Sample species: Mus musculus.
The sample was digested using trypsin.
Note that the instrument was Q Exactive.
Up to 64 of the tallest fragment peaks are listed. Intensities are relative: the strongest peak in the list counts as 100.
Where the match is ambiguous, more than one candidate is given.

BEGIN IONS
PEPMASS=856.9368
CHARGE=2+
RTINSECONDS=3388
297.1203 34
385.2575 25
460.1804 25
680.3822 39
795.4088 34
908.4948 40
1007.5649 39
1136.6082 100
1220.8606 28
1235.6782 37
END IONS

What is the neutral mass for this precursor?
The expression (m/z − 1.00728) × 2 evaluates to 1711.859 Da.

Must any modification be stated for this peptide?
None to report.

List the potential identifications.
{"EGQYVEVLDSAHPLR": 0.99}

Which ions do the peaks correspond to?
297.12: b3-H2O+, 385.26: y3+, 460.18: b4-H2O+, 680.38: y6+, 795.41: y7+, 908.49: y8+, 1007.56: y9+, 1136.61: y10+, 1235.68: y11+